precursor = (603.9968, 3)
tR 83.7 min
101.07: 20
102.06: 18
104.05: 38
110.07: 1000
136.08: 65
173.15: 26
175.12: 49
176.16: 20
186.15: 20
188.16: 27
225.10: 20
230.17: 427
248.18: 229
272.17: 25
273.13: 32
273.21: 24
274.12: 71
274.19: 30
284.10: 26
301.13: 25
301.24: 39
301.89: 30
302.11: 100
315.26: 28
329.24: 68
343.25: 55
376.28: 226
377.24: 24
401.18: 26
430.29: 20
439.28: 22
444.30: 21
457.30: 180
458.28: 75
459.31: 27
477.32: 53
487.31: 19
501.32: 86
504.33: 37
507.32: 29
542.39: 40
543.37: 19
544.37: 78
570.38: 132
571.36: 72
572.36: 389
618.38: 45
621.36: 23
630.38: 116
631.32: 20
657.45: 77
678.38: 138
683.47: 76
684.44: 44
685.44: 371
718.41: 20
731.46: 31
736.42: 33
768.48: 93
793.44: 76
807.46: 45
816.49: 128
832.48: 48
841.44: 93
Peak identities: 376.28 y1, 507.32 y2, 621.36 y3, 678.38 y4, 841.44 y5, 343.25 b1, 444.30 b2, 501.32 b3, 572.36 b4, 685.44 b5, 832.48 b6, 768.48 b6-CH4SO, 315.26 a1, 544.37 a4, 657.45 a5, 273.13 internal-HY-CO, 301.13 internal-HY, 104.05 M immonium, 110.07 H immonium, 136.08 Y immonium, 230.17 intact tag
Peptide call: [+229.1629]-LTGAIM[+15.9949]HYGNMK[+229.1629]
Reliability: confident
Elemental formula: C74[13C]8H134N18[15N]2O21S2
Theoretical neutral mass: 1808.9683 Da
Matched intensity: 60%
Bond coverage: 11 of 11
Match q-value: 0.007
From protein: Myosin-6 (Myh6, Q02566)
Residues: 353-364
Taxon: Mus musculus
Precursor neutral mass: 1808.969 Da
Order not fixed by the main ion series: none

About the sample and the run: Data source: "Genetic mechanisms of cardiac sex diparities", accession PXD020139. Sample origin: Mus musculus. Recorded for this sample: material: heart; mixed conditions: sexes and strains or genotypes in one TMT set; fraction: 3. The digestion used trypsin. Instrument: Q Exactive HF; fragmentation: HCD.